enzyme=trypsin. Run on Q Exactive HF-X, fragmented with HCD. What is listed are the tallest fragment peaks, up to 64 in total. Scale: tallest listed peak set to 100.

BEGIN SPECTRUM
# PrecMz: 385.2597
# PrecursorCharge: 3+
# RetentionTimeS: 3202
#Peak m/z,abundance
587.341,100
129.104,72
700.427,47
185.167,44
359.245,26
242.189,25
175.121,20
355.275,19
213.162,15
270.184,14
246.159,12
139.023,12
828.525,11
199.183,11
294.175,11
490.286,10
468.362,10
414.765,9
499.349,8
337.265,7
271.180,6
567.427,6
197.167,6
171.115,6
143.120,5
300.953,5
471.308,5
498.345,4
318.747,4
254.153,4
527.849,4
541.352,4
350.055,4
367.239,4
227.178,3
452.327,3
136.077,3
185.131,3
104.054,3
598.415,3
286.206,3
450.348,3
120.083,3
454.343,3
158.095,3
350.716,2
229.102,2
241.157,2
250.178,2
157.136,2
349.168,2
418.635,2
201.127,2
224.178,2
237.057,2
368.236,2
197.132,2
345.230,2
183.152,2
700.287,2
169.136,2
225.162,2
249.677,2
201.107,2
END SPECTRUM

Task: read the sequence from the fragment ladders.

The precursor's neutral mass is 1152.757 Da, given m/z 385.2597 and charge 3+.

In the y series, reading runs from the C-terminus and begins at water plus a proton (19.018):
y1 175.121: +156.103 = R
y2 246.159: +71.038 = A
y3 359.245: +113.086 = L/I
y4 490.286: +131.041 = M
y5 587.341: +97.055 = P
y6 700.427: +113.086 = L/I
y7 828.525: +128.098 = K
Mass difference, last y ion to MH+: 325.24 = an unassigned stretch

b series, N-terminal end first, starting from the mass of a proton (1.007):
b2 213.162: +212.155 = tentatively L/I + V, order unknown
b4 454.343: +241.181 = tentatively K + L/I, order unknown
b5 567.427: +113.084 = L/I

From b 213.162, y 828.525 and the neutral mass: 113.08 = L/I

These singly charged ions give only part of the sequence: {212.155}LKLPMLAR. Each L may be isoleucine.

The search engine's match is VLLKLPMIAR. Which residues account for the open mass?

212.155 = VL (calculated 212.152)
Total: 1152.742 Da calculated, 1152.757 Da from the precursor.

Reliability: secure
Fragment ions: y1 at 175.121 | y2 at 246.159 | y3 at 359.245 | y4 at 490.286 | y5 at 587.341 | y5^2 at 294.175 | y6 at 700.427 | y6^2 at 350.716 | y7 at 828.525 | y7^2 at 414.765 | y8^2 at 471.308 | y9^2 at 527.849 | b2 at 213.162 | b4 at 454.343 | b5 at 567.427 | y1-NH3 at 158.095 | a2 at 185.167 | int IA-CO at 157.136 | int IA at 185.131 | int LL-CO at 199.183 | int PM-CO at 201.107 | int LL at 227.178 | int PM at 229.102 | int LK at 242.189 | int LLK at 355.275 | int LKLP at 452.327 | int LLKL at 468.362 | M immonium at 104.054